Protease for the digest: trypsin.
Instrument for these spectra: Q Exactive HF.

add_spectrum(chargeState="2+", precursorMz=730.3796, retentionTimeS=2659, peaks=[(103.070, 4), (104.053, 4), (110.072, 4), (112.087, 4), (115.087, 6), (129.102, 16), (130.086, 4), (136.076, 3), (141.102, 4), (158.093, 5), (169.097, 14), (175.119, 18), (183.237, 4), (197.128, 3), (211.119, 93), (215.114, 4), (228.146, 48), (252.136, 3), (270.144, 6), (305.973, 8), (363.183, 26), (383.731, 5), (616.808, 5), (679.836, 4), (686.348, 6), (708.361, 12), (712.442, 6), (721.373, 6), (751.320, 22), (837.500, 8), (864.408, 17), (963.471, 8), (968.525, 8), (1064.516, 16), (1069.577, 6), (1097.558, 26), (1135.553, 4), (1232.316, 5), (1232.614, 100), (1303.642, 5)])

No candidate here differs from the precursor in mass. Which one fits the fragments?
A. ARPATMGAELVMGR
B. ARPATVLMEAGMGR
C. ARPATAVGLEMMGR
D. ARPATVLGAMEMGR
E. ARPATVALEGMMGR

D
Ion matches (b and y): 9 for A, 11 for B, 10 for C, 14 for D and 10 for E.

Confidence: almost certain
Labelled peaks:
* 175.119 = y1 +R
* 363.183 = y3 +MG
* 751.320 = y7
* 864.408 = y8 +L
* 963.471 = y9 +V
* 1064.516 = y10 +T
* 1135.553 = y11 +A
* 1232.614 = y12 +P
* 616.808 = y12^2
* 228.146 = b2 +AR
* 383.731 = b8^2
* 837.500 = b9 +A
* 968.525 = b10 +M
* 1097.558 = b11 +E
* 158.093 = y1-17
* 215.114 = y2-17
* 686.348 = y13-17^2
* 211.119 = b2-17
* 1069.577 = a11
* 721.373 = prec-18^2
* 141.102 = internal PA-28
* 169.097 = internal PA
* 270.144 = internal PAT
* 104.053 = imm. M
* 112.087 = imm. R-17